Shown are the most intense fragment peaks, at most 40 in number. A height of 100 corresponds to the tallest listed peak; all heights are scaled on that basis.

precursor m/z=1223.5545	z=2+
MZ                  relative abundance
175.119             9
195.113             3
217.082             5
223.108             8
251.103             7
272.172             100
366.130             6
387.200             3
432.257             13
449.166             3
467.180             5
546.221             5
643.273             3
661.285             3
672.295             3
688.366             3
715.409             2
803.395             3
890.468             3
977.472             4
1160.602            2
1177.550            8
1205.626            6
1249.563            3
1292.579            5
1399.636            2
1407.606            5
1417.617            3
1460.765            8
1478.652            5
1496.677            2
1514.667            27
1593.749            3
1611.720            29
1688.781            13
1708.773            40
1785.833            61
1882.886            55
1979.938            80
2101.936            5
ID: SYDTPPPPLADDAEFSQIDDPR
Conf.: 99%
Next best: none close
Elemental formula: C107H156N26O40
Precursor mass error: -1.1 ppm
Cleavages seen: 14 of 21
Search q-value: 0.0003
Source protein: 2,3-bisphosphoglycerate-dependent phosphoglycerate mutase (gpmA2, A0ABY3Z5M1)
Precursor neutral mass: 2445.094 Da
Order not shown by the fragments: S1-Y2, P8-L9, A13-E14, F15-D19
Explained peaks: 175.119 [y1], 195.113 [int(PP)], 217.082 [int(DT)], 223.108 [a2], 251.103 [b2], 272.172 [y2], 366.130 [b3], 387.200 [y3], 449.166 [b4-H2O], 467.180 [b4], 546.221 [b5-H2O], 643.273 [b6-H2O], 661.285 [b6], 977.472 [y8], 1177.550 [y10], 1292.579 [y11], 1407.606 [y12], 1478.652 [y13], 1688.781 [y15], 1785.833 [y16], 1882.886 [y17], 1979.938 [y18]

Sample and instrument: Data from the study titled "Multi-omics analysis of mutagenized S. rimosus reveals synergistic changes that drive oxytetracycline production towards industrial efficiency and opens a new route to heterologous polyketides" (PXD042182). The sample under study is from Streptomyces rimosus subsp. rimosus. Conditions of this sample: material: cells. Digestion was done with trypsin. The mass spectrometer was Q Exactive HF. Charge deconvolution was applied to those fragments whose charge was readable.